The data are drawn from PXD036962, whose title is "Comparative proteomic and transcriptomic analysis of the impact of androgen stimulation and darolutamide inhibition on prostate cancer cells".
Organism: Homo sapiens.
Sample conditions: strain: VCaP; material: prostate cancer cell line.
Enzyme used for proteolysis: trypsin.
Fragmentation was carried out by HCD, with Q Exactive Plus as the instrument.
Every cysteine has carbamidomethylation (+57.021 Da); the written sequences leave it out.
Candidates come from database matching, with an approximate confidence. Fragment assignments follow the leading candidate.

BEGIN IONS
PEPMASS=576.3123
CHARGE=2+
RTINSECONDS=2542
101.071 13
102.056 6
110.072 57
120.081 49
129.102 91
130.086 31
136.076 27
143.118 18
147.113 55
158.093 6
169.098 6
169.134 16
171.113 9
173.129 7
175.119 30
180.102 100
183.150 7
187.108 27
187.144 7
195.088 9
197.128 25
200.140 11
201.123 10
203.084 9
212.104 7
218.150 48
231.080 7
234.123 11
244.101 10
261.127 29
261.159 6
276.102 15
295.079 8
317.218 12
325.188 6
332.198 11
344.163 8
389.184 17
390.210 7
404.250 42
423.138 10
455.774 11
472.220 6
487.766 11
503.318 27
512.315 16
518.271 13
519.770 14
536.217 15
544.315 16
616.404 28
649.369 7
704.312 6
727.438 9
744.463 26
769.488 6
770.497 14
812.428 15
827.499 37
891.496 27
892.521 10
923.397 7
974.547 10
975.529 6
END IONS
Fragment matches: y1 = 147.11, y2 = 218.15, y3 = 317.22, y4 = 404.25, y5 = 503.32, y6 = 616.40, y7 = 744.46, y8 = 891.50, y9(2+) = 519.77, b2 = 261.13, b4 = 536.22, y1-H2O = 129.10, y1-NH3 = 130.09, y2-H2O = 200.14, y2-NH3 = 201.12, y7-NH3 = 727.44, y8-CH4SO = 827.50, b2-CH4SO = 197.13, b3-CH4SO = 344.16, b4-CH4SO = 472.22, prec-CH4SO(2+) = 544.32, internal-M(ox)QL = 389.18, internal-M(ox)M(ox)Q = 423.14, immonium Q = 101.07
Best hit: IM(ox)M(ox)QLVSVAK
Reliability: almost certain
Other contenders: none close
PTMs: oxidation on M2 and oxidation on M3; Formula: C49H90N12O15S2; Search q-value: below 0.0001; Source protein: Protein DOP1B (DOP1B, Q9Y3R5); Protein positions: 1355-1364